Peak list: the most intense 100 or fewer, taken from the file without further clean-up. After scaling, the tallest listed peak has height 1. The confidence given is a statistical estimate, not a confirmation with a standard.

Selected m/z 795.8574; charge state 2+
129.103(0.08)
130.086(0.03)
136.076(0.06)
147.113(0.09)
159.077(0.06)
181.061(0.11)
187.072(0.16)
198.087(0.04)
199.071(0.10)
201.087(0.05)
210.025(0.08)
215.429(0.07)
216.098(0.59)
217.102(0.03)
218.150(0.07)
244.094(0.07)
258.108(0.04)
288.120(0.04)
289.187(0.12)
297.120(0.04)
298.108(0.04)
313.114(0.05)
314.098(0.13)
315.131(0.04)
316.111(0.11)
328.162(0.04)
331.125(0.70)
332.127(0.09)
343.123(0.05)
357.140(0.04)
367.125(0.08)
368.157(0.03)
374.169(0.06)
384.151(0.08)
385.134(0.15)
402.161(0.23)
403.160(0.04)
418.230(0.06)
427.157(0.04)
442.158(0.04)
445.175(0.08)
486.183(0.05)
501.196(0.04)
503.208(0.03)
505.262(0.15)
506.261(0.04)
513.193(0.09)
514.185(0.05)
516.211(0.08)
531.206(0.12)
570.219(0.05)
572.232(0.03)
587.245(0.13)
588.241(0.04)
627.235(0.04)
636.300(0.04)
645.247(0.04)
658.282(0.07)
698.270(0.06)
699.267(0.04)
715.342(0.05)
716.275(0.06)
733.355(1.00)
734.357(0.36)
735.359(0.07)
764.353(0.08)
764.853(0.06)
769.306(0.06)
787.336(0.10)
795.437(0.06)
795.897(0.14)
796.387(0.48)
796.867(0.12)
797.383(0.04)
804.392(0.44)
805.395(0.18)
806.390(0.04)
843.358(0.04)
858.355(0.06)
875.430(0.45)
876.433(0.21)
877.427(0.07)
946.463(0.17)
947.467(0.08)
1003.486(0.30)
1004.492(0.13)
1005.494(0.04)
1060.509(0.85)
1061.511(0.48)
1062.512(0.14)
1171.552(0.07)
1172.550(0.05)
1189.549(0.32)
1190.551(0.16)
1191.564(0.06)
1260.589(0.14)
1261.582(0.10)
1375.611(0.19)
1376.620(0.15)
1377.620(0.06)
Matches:
  SQDAEGGAAAPMSEAAK, 0.99
Theoretical neutral mass: 1589.6992 Da
Precursor mass error: +0.7 ppm
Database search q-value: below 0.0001
Organism: Ectocarpus siliculosus
Residues the ladder does not order: S1-Q2
Assignments: 733.355 = y7 | 1060.509 = y12 | 331.125 = b3 | 216.098 = b2 | 1061.511 = y12 M+1 | 875.430 = y9 | 804.392 = y8 | 734.357 = y7 M+1 | 1189.549 = y13 | 1003.486 = y11 | 402.161 = b4 | 876.433 = y9 M+1 | 1375.611 = y15 | 805.395 = y8 M+1 | 946.463 = y10 | 1190.551 = y13 M+1 | 187.072 = int(DA) | 1376.620 = y15 M+1 | 385.134 = b4-NH3 | 505.262 = y5 | 1260.589 = y14 | 1062.512 = y12 M+2 | 314.098 = b3-NH3 | 1004.492 = y11 M+1 | 587.245 = int(PMSEAA) | 531.206 = b5 | 289.187 = y3 | 316.111 = int(DAE) | 1261.582 = y14 M+1 | 199.071 = b2-NH3 | 513.193 = b5-H2O | 332.127 = b3 M+1 | 147.113 = y1 | 516.211 = int(PMSEA) | 384.151 = b4-H2O | 947.467 = y10 M+1 | 129.103 = y1-H2O | 445.175 = int(PMSE) | 244.094 = int(QD) | 218.150 = y2 | 735.359 = y7 M+2 | 1171.552 = y13-H2O | 418.230 = y4 | 858.355 = b10 | 769.306 = b9-H2O | 698.270 = b8-H2O | 159.077 = int(DA-CO) | 1191.564 = y13 M+2 | 374.169 = a4 | 1377.620 = y15 M+2 | 313.114 = b3-H2O | 570.219 = b6-H2O | 715.342 = y7-H2O | 201.087 = int(AE) | 1172.550 = y13-H2O M+1 | 1005.494 = y11 M+2 | 315.131 = int(QDA) | 645.247 = b7 | 288.120 = int(SEA) | 627.235 = b7-H2O | 699.267 = b8-H2O M+1 | 258.108 = int(AEG) | 198.087 = b2-H2O | 636.300 = y6 | 506.261 = y5 M+1 | 503.208 = a5 | 217.102 = b2 M+1 | 130.086 = y1-NH3

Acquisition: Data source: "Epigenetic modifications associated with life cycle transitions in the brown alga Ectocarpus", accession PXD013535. The biological source of the sample is Ectocarpus siliculosus. Sample details: strain: Ec32; material: histones from isolated nuclei; extract: acid-extracted histones, SDS-PAGE gel band, protease digest. Proteolysis was carried out with trypsin. Which instrument and fragmentation? Q Exactive HF-X and HCD.